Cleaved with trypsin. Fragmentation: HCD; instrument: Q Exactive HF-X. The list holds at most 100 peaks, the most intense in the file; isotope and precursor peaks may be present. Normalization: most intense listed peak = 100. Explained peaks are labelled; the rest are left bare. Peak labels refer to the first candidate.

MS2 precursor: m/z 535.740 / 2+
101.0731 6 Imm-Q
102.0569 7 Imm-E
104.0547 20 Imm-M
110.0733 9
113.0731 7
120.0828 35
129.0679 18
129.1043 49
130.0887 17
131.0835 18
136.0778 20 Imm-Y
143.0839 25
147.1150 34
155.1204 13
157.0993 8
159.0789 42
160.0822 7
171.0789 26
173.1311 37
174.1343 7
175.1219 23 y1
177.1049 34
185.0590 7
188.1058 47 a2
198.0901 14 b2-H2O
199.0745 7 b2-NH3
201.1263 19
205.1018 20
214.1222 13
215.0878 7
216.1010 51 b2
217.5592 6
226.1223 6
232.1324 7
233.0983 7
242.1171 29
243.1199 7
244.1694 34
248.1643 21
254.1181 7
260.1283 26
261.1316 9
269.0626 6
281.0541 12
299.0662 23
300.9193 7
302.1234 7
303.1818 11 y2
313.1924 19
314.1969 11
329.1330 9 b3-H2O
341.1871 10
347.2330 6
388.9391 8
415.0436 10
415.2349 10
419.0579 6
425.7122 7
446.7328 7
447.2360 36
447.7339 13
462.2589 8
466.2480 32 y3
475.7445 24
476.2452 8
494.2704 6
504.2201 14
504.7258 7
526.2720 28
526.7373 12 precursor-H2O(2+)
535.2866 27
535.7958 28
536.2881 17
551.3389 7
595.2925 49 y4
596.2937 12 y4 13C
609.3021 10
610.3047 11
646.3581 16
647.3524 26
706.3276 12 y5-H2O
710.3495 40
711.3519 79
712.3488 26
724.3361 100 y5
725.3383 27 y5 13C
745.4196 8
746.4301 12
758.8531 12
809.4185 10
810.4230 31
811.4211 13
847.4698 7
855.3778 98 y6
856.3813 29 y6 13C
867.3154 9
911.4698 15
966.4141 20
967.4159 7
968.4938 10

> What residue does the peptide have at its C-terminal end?
Residue: arginine (R).

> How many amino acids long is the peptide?
The peptide has 8 residues.

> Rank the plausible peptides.
NTMEEYQR, confident, 99%
Likely interfering peptide: TGTVTM[Oxidation]DVTK [z=2] - 147.12 (y1), 159.08 (b2), 248.16 (y2), 260.13 (b3), 347.23 (y3), 462.26 (y4), 609.30 (y5), 710.35 (y6), 809.42 (y7)